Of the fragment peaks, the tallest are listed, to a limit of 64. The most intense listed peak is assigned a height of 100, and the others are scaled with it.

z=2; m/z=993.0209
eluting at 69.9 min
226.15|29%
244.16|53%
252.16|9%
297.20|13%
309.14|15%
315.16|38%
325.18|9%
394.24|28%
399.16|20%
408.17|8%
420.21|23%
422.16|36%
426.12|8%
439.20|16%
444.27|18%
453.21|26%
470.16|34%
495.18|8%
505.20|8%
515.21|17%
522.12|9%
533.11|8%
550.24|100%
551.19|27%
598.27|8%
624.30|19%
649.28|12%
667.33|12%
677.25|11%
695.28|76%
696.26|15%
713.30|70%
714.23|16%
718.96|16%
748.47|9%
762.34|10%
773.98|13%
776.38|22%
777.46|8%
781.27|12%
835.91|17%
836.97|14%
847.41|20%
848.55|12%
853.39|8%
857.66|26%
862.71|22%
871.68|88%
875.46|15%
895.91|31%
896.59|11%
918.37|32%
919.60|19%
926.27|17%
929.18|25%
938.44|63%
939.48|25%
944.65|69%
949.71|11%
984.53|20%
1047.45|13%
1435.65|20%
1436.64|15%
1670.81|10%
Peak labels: y2+ +PK (244.16), y3+ +A (315.16), y4+ +E (444.27), y5+ +A (515.21), y7+ +PT (713.30), y9+ +PK (938.44), y14+ (1435.65), y18++ (895.91), y19++ +P (944.65), b3+ +PPG (252.16), b4+ +G (309.14), b5+ +I (422.16), b6+ +Q (550.24), b8+ +PE (776.38), b9+ +A (847.41), b10+ +A (918.37), b11+ +E (1047.45), b17+ (1670.81), b17++ (835.91), b18++ +A (871.68), y2-H2O+ (226.15), y3-H2O+ (297.20), y4-H2O+ (426.12), y6-H2O+ (598.27), y7-H2O+ (695.28), b6-NH3+ (533.11), a5+ (394.24), b6+ 13C (551.19), y7+ 13C (714.23), b8+ 13C (777.46), b9+ 13C (848.55), y9+ 13C (939.48), y14+ 13C (1436.64)
Assignment: PPGGIQPEAAEPKPTAEAPK [very strong]
Mods: none
Molecular formula: C88H141N23O29
Mass error: +0.3 ppm
Neutral mass: 1984.027 Da
Residues the ladder does not order: P7-E8, P12-K13, P14-T15, P19-K20

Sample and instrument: The protease used was trypsin. The data were collected using HCD fragmentation. Fragments were measured at unit resolution, so match them within 0.5 m/z.